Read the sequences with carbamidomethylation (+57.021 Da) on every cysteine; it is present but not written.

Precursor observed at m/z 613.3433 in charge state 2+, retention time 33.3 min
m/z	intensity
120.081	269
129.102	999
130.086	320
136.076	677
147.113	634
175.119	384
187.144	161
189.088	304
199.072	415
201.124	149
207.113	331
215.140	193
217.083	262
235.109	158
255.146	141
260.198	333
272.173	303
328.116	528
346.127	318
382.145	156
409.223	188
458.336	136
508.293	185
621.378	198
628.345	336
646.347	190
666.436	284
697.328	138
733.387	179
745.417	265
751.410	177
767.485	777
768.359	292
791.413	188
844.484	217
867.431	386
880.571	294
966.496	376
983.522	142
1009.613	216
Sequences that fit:
1) DTEITHAVVLK - 99%
Mods: none
Share of listed intensity explained: 62%
Cleavages seen: 9 of 10
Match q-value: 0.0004
Measured neutral mass: 1224.672 Da
Annotation:
y1-H2O+: 129.102
y7+: 767.485
y1+: 147.113
b3-H2O+: 328.116
b2-H2O+: 199.072
b8+: 867.431
b9+: 966.496
y2+: 260.198
y1-NH3+: 130.086
b3+: 346.127
a2+: 189.088
y8+: 880.571
b7+: 768.359
y6+: 666.436
b2+: 217.083
y9+: 1009.613
internal-IT: 215.140
internal-THAV: 409.223
internal-IT-CO: 187.144
b6+: 697.328
y4+: 458.336

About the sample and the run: The protease here was trypsin. Mass spectrometer: Orbitrap Fusion Lumos.